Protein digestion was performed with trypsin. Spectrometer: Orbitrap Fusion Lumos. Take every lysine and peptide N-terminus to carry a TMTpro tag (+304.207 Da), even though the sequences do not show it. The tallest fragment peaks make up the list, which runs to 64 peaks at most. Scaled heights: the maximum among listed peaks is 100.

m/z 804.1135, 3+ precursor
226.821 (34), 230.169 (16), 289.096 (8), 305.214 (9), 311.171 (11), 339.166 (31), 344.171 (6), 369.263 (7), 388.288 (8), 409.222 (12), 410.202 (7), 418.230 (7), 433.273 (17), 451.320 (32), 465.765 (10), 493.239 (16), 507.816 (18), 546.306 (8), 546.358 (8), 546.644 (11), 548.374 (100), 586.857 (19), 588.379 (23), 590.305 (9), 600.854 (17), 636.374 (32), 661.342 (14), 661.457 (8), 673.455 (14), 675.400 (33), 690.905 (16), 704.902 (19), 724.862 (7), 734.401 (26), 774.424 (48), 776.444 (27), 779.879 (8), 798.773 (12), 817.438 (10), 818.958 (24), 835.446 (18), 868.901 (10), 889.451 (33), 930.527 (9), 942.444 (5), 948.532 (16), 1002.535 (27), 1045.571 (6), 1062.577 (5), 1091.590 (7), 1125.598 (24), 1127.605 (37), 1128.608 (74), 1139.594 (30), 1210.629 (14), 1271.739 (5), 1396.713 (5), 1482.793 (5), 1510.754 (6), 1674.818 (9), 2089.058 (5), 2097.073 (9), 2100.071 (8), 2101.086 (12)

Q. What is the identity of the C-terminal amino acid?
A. The residue is arginine (R).

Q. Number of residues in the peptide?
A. 15 residues in total.

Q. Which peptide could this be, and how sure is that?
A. KYNWAHLDIAGTAWR
Match confidence: 99%

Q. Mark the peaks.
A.
305.214,whole tag
344.171,y2-NH3
369.263,b1++
507.816,b3++
590.305,y5
600.854,b4++
636.374,b5++
661.342,y6
704.902,b6++
774.424,y7
818.958,b8++
889.451,y8
930.527,b11-H2O++
1002.535,y9
1139.594,y10
1210.629,y11
1271.739,b5
1396.713,y12
1510.754,y13
Probable co-eluting peptide: GGDTVTLNETDLTQIPK (3+), giving y1 451.320, y2 548.374, y3 661.457, b5 734.401, b6 835.446, b7 948.532, b8 1062.577